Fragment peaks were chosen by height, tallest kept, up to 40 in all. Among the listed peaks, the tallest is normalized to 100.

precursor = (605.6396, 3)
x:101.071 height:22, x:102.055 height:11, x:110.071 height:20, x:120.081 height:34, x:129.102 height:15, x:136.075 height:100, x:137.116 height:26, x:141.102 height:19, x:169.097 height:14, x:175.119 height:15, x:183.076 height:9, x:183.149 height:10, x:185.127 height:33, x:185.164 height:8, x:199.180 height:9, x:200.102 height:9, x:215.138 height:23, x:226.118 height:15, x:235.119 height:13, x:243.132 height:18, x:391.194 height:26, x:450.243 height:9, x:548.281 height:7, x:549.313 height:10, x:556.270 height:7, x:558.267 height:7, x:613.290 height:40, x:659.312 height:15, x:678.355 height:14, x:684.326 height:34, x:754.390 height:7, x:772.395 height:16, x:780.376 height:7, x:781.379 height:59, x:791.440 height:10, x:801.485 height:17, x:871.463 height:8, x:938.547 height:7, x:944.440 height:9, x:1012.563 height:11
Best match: TPQFGQLVYPAGGAQDR[Label:13C(6)15N(4)]
Assignment confidence: 99%
PTMs: a heavy SILAC label on R17; Molecular formula: C74[13C]6H121N19[15N]4O25; Share of listed intensity explained: 64%; Source protein: TATA box-binding protein-associated factor RNA polymerase I subunit C (TAF1C, Q15572); Order taken from the database: T1-Q6, G13-D16
Annotated peaks: 185.13: y1 +R[Label:13C(6)15N(4)], 556.27: y5, 613.29: y6 +G, 684.33: y7 +A, 781.38: y8 +P, 391.19: y8++, 944.44: y9 +Y, 659.31: b6, 772.40: b7 +L, 871.46: b8 +V, 754.39: b7-H2O, 141.10: internal-PA-CO, 169.10: internal-PA, 200.10: internal-AQ, 226.12: internal-PQ, 558.27: internal-PQFGQ, 101.07: imm Q, 120.08: imm F, 136.08: imm Y

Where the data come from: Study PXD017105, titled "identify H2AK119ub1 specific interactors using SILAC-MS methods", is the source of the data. The biological material was derived from Homo sapiens. Sample conditions: strain: HEK293T; material: nuclear extract pull-down; extract: mononucleosome pull-down, in-gel digest; bait: H2AK119ub1 mononucleosome and unmodified H2A mononucleosome mixed. The digest was prepared with trypsin. Instrument: Q Exactive; fragmentation: HCD.